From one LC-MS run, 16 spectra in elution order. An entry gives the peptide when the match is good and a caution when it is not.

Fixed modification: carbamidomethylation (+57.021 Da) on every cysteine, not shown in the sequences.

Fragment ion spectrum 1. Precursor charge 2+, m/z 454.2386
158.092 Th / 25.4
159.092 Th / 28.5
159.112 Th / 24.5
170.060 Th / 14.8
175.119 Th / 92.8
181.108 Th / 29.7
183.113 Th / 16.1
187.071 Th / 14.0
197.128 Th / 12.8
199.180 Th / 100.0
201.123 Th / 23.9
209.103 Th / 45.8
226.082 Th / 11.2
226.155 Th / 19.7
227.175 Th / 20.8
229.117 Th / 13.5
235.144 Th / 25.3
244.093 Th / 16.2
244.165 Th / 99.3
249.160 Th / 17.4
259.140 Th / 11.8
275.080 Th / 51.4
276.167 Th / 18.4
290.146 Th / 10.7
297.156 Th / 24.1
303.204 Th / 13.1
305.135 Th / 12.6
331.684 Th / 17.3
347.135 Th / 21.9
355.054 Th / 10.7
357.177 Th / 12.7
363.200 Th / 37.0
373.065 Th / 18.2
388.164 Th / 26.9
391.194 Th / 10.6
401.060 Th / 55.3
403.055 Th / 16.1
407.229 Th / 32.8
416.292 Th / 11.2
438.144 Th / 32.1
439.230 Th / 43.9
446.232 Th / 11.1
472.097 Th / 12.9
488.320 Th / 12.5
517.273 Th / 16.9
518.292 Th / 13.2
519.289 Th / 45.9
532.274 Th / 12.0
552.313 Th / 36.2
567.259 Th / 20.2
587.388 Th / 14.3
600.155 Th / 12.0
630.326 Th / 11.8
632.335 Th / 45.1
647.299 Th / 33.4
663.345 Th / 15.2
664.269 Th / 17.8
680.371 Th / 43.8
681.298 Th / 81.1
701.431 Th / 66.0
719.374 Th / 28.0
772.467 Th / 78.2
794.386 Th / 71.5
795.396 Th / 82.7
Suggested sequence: ILNCYPK
Reliability: 0.85
Other possibilities: none
Modified residues: only the fixed ones | Elemental formula: C41H66N10O11S | Cleavages seen: 5 of 6 | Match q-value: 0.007 | Source protein: D-hydantoinase/dihydropyrimidinase (hydA, Q5LSI5) | Order not fixed by the main ion series: P6-K7
What each peak is: 244.165 = y2 | 407.229 = y3 | 567.259 = y4 | 681.298 = y5 | 794.386 = y6 | 227.175 = b2 | 226.155 = y2-H2O | 664.269 = y5-NH3 | 199.180 = a2 | 388.164 = internal LNC | 438.144 = internal NCY

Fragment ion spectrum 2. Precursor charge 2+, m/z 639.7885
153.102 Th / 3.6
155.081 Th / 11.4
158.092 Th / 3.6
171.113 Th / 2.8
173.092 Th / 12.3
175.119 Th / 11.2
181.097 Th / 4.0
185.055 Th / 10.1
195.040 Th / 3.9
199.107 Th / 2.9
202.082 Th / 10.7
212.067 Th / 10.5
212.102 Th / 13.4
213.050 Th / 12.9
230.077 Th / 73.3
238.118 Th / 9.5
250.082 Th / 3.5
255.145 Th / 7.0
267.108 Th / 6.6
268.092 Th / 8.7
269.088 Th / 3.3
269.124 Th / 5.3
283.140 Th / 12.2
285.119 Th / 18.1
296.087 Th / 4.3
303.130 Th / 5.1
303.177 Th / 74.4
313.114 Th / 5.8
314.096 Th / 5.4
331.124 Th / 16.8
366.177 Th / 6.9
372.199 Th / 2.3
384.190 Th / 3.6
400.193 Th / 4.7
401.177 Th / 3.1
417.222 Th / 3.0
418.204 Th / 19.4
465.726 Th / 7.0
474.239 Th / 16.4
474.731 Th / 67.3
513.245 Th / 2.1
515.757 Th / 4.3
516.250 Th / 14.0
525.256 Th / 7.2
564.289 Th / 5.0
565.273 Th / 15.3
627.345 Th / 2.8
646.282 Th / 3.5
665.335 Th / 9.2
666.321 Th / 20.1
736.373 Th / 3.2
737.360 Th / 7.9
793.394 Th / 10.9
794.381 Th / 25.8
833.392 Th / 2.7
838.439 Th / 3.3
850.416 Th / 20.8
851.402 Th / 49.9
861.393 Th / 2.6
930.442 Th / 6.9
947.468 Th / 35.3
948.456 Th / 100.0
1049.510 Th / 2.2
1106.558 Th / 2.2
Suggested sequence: no confident match
Part of the spectrum fits: DNTPGGATFNGAR/2 at m/z 639.30, with 175.119 = y1 | 230.077 = b2 | 303.177 = y3 | 331.124 = b3 | 417.222 = y4 | 564.289 = y5 | 665.335 = y6 | 736.373 = y7 | 793.394 = y8 | 850.416 = y9 | 947.468 = y10

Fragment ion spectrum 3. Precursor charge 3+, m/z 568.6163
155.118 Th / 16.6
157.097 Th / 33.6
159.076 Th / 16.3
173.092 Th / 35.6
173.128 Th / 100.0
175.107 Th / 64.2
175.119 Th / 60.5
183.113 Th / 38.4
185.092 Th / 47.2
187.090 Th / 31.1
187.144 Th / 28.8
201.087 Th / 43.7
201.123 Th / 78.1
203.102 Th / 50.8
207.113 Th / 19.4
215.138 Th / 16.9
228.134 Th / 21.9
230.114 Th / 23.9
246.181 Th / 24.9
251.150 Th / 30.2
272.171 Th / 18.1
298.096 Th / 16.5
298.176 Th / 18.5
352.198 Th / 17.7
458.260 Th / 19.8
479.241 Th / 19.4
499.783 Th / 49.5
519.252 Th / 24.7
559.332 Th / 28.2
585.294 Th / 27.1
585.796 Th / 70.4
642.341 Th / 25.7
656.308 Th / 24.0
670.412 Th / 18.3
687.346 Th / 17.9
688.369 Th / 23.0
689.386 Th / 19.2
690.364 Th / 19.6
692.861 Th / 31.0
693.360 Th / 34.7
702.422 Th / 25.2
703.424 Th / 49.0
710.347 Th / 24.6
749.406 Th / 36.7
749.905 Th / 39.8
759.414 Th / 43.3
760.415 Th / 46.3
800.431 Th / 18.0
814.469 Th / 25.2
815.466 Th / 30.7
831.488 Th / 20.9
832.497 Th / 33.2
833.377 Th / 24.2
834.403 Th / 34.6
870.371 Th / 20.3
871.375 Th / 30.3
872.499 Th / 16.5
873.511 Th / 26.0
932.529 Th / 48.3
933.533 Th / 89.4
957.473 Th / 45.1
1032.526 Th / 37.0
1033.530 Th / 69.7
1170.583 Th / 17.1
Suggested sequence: no confident match

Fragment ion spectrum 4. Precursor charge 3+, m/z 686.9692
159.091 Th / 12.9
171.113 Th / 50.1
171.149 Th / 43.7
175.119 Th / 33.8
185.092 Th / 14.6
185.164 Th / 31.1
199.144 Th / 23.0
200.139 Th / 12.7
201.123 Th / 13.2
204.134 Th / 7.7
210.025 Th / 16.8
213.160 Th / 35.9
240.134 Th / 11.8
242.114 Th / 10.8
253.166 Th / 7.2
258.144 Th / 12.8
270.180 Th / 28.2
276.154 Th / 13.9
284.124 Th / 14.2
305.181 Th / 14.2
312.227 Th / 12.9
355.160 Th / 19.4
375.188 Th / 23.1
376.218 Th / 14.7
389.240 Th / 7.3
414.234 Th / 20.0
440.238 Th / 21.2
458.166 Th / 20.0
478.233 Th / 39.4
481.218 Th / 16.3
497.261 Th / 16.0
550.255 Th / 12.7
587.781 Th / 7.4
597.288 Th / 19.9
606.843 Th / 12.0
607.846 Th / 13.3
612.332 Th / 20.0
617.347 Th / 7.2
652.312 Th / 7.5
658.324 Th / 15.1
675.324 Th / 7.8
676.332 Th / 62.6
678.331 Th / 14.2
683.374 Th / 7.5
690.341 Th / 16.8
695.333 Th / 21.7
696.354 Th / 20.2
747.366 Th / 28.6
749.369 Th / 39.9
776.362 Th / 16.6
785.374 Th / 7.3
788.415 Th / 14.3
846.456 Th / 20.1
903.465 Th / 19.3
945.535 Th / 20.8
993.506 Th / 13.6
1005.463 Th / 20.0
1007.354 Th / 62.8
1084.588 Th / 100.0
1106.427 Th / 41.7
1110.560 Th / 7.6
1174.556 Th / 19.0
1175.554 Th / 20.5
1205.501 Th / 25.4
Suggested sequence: no peptide assigned

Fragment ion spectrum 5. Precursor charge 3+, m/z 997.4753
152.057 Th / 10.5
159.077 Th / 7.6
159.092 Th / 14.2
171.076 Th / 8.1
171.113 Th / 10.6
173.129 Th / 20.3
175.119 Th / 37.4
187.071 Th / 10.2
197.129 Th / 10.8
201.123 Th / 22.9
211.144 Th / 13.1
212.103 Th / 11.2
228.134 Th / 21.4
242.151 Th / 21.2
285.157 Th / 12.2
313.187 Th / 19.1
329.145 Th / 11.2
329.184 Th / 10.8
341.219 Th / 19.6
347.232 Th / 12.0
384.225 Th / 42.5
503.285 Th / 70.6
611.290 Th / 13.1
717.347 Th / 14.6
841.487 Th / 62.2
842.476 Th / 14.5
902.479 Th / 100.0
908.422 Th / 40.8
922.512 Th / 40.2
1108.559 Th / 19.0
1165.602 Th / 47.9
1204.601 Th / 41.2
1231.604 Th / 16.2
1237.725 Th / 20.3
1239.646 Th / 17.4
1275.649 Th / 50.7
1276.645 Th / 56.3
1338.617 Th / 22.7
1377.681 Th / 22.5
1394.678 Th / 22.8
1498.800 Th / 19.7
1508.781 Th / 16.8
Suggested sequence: not identified

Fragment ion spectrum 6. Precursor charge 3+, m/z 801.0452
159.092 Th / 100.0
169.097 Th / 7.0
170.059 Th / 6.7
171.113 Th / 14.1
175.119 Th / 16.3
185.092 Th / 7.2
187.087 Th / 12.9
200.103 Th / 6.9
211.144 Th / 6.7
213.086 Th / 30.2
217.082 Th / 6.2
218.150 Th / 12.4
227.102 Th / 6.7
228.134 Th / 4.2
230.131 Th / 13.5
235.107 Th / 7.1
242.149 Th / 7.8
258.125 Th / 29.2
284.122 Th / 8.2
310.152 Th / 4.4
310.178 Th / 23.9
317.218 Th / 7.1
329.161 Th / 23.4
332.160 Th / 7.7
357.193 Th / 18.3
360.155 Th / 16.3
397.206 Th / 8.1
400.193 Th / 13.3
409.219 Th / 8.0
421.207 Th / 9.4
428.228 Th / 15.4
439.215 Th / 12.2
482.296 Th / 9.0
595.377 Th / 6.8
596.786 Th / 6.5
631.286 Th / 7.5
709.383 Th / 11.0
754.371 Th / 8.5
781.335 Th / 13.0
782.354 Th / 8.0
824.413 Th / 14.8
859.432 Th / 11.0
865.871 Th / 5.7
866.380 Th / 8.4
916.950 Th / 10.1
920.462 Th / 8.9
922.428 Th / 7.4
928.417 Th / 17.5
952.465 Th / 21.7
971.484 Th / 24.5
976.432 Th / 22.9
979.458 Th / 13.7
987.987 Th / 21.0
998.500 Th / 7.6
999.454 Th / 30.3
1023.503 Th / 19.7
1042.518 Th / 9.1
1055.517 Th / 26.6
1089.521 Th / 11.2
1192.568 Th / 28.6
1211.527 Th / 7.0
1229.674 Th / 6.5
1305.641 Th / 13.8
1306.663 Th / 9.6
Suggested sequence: no confident match
Part of the spectrum fits: VAWAAADNGLQIHGGNGFALEYK/3 at m/z 801.40, with 171.113 = b2 | 310.178 = y2 | 357.193 = b3 | 428.228 = b4 | 439.215 = y3 | 998.500 = y9 | 1055.517 = y10 | 1192.568 = y11

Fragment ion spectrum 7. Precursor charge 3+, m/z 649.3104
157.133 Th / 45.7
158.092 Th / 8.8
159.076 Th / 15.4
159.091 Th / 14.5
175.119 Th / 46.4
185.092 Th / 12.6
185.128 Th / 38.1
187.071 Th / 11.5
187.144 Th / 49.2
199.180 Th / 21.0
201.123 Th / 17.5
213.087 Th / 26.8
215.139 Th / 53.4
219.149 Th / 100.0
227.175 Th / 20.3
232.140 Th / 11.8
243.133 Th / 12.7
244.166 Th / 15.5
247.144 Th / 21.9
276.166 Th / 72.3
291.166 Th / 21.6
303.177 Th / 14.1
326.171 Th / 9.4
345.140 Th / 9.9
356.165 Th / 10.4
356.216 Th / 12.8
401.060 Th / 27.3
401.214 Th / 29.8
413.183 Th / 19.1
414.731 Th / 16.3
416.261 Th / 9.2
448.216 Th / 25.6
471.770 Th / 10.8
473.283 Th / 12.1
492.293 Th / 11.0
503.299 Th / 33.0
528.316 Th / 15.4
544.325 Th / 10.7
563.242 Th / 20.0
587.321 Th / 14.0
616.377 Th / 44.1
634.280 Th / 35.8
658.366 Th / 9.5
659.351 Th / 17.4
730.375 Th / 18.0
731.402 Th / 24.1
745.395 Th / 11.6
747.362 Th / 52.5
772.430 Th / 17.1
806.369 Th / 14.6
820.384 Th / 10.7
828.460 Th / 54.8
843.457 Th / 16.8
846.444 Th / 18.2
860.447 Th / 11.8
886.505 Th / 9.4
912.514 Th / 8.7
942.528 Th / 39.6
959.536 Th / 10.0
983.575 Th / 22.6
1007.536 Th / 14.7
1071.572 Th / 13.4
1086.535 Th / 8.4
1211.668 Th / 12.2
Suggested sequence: no peptide assigned

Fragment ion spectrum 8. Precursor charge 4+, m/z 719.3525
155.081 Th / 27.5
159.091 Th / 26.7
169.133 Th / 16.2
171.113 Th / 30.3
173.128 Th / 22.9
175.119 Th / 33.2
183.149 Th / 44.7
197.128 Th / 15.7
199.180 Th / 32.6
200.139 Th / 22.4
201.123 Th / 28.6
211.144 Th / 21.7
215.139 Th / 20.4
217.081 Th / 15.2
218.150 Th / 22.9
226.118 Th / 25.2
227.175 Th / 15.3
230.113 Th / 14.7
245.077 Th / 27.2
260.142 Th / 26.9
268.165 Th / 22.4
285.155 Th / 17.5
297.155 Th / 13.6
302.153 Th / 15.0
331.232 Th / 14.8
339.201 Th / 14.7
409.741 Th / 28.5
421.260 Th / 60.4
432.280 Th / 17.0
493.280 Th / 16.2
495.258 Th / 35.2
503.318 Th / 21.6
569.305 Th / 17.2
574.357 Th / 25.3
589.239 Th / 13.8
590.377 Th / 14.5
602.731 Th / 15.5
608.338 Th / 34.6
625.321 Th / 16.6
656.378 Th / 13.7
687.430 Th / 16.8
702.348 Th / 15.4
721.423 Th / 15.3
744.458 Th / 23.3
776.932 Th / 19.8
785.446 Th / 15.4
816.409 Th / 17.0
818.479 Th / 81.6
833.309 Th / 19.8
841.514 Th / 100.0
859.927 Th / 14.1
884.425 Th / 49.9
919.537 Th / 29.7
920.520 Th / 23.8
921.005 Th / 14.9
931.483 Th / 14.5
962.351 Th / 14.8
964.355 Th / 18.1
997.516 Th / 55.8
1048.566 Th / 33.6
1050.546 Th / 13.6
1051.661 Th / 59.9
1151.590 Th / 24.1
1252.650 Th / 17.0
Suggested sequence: unknown
Part of the spectrum fits: GLMAKPNGDIIETPIISNFK/3 at m/z 720.06, with 171.113 = b2 | 302.153 = b3 | 495.258 = y4 | 608.338 = y5 | 721.423 = y6 | 818.479 = y7 | 884.425 = b9 | 997.516 = b10 | 1048.566 = y9

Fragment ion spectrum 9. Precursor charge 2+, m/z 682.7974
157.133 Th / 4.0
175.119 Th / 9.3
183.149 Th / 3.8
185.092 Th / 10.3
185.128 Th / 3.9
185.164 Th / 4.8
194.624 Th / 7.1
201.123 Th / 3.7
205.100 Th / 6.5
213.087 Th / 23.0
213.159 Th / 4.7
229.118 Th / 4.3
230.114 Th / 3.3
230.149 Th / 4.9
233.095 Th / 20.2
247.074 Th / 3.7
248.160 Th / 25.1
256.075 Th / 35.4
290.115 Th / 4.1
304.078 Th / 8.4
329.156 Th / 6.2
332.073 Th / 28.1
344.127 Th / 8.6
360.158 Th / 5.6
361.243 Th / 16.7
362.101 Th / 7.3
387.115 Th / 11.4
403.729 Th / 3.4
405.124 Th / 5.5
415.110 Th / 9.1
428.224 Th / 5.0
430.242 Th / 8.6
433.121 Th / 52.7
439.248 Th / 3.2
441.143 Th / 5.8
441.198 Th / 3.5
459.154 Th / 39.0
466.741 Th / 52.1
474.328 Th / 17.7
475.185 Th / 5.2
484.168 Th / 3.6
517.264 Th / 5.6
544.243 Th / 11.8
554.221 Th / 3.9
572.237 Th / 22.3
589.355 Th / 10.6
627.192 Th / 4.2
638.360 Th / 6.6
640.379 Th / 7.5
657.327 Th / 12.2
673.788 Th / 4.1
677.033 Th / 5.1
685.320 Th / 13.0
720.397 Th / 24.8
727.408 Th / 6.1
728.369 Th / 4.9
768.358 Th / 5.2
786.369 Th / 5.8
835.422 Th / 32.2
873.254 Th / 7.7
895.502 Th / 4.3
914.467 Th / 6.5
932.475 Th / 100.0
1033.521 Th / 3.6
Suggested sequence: unknown

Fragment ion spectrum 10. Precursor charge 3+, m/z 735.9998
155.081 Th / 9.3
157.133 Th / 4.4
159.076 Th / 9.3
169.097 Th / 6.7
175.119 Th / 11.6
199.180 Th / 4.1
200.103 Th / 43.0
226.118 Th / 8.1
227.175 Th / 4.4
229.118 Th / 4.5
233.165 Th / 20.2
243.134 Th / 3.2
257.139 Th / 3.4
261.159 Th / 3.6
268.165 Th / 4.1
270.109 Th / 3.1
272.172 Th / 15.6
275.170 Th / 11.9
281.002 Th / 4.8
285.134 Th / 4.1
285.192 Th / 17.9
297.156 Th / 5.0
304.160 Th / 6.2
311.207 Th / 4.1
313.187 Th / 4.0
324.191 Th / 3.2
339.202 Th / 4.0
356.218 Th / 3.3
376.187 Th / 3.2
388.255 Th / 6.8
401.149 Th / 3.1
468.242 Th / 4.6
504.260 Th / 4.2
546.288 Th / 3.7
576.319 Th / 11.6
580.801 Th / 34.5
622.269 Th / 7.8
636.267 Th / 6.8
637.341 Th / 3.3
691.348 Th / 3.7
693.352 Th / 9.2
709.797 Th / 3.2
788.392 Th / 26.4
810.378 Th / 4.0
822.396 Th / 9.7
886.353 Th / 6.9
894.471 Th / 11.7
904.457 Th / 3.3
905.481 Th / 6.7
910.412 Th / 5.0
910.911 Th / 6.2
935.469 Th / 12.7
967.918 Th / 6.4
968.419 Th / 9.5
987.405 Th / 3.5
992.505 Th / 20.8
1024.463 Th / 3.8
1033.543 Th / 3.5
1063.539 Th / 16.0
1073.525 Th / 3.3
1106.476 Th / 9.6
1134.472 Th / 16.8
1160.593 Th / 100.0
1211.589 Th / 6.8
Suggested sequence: no confident match
Part of the spectrum fits: AGALPAGLEFLEER/2 at m/z 736.89, with 175.119 = y1 | 200.103 = b3 | 304.160 = y2 | 313.187 = b4 | 546.288 = y4 | 693.352 = y5 | 822.396 = y6 | 992.505 = y8 | 1063.539 = y9 | 1160.593 = y10

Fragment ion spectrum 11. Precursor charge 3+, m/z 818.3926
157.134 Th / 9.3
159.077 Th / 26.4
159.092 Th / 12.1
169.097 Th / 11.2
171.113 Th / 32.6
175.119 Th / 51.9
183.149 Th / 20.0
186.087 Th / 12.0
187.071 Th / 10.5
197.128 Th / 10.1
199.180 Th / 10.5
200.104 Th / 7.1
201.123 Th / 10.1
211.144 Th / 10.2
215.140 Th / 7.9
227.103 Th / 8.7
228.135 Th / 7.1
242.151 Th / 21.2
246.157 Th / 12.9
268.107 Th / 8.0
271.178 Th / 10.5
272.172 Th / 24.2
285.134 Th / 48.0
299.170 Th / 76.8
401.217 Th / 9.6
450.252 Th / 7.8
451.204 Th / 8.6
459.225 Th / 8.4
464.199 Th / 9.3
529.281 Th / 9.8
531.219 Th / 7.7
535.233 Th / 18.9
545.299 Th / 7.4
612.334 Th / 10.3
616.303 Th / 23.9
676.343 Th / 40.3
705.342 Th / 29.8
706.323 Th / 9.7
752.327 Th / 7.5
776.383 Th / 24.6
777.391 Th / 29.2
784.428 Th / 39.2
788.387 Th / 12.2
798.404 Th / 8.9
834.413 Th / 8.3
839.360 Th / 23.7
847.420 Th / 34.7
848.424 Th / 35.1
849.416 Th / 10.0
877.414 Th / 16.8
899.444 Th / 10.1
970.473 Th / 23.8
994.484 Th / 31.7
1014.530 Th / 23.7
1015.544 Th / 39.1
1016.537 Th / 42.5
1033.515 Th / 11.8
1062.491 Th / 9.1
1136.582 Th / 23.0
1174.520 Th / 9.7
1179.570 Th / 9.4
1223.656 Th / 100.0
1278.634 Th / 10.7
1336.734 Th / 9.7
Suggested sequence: none found

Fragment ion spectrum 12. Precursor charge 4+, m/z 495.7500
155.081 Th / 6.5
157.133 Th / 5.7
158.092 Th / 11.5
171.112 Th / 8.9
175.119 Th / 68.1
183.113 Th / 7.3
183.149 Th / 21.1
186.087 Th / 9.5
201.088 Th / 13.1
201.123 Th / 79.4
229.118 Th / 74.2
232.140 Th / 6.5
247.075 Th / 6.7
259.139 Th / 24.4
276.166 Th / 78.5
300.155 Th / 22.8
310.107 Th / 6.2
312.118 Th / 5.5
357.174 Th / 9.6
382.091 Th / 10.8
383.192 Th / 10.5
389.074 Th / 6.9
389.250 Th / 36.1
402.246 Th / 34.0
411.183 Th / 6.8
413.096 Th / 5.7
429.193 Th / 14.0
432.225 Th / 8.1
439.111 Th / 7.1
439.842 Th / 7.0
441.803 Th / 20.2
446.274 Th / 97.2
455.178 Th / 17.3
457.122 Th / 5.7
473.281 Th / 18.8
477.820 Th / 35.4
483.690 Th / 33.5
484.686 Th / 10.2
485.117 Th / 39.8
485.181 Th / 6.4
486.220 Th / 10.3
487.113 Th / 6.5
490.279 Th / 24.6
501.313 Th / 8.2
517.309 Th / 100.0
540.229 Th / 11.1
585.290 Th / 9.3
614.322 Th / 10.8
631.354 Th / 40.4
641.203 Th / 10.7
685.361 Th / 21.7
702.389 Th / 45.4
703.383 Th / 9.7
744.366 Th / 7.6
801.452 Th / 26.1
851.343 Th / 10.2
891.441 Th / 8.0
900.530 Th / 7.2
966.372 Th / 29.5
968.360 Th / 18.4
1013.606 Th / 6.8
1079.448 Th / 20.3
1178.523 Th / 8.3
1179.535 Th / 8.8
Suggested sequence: unknown

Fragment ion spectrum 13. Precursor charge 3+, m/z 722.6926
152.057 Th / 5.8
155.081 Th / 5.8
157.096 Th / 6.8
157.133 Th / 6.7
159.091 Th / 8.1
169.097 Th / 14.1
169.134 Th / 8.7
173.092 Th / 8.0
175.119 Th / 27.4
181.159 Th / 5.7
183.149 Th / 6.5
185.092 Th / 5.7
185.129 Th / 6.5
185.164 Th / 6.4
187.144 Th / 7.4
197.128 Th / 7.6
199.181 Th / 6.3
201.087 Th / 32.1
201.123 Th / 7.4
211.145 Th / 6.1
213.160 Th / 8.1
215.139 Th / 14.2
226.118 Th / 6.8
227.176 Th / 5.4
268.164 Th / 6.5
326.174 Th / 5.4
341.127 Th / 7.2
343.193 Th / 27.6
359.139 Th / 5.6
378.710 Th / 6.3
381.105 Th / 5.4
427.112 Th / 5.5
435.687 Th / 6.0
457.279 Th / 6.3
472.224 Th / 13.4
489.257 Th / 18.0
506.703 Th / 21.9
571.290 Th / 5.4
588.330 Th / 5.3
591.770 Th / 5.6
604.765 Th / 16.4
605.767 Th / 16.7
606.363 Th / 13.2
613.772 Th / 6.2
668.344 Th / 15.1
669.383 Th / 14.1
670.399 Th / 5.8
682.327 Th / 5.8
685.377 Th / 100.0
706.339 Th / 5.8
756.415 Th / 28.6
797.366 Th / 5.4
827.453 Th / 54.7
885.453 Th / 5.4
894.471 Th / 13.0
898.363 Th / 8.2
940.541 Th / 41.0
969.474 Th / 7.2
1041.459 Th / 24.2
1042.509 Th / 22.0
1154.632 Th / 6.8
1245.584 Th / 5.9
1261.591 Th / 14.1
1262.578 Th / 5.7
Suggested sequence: none found

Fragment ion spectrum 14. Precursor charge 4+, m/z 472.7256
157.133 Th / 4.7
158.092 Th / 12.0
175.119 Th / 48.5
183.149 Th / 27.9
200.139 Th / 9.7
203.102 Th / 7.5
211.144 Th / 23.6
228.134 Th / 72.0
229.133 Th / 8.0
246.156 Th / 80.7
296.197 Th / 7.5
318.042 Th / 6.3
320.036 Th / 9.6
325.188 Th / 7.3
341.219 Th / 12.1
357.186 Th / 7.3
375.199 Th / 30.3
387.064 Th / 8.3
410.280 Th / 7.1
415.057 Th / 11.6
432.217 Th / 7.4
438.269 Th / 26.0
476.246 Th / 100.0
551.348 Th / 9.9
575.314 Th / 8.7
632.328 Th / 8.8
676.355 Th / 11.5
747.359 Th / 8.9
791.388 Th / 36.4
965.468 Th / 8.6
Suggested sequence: none found

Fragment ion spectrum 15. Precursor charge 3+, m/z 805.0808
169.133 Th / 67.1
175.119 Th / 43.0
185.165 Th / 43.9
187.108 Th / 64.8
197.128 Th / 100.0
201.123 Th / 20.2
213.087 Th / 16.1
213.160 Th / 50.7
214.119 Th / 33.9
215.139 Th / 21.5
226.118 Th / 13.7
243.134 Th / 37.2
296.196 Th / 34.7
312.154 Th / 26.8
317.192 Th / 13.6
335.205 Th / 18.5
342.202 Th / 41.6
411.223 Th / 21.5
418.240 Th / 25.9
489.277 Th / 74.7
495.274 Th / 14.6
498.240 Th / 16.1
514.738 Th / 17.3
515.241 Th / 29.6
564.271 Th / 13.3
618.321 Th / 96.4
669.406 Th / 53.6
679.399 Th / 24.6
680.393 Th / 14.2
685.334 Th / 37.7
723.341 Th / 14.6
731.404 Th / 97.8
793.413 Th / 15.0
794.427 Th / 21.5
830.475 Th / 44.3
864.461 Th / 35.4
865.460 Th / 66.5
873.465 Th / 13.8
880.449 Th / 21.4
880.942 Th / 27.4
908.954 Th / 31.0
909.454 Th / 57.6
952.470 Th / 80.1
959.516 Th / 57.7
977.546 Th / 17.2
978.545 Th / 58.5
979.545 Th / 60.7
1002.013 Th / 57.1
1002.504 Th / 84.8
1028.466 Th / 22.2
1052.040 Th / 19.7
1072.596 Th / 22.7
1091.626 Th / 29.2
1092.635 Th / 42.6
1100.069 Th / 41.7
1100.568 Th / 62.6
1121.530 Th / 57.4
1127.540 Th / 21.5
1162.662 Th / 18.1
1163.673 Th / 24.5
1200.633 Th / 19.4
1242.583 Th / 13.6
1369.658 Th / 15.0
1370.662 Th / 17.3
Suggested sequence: no reliable match

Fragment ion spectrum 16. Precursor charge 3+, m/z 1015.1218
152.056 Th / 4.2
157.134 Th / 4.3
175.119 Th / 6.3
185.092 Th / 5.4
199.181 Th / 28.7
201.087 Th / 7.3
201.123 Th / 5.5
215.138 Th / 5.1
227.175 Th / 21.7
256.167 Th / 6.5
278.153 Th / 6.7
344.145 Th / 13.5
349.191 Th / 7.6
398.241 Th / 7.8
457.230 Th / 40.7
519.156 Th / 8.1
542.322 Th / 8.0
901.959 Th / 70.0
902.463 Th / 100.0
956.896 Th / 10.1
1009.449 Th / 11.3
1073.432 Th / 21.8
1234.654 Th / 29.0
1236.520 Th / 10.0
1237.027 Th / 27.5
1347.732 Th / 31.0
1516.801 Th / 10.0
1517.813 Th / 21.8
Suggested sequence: no confident match

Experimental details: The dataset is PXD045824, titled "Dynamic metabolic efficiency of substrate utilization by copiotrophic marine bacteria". Species listed for the study: Alteromonas macleodii and Ruegeria pomeroyi DSS-3. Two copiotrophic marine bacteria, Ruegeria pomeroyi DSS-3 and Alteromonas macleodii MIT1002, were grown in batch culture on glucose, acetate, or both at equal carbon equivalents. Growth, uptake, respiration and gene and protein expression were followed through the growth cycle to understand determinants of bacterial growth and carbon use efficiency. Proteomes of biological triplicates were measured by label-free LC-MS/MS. The sample: strain: DSS-3; material: cells; medium: acetate. For digestion, trypsin was used. Instrument = Orbitrap Fusion.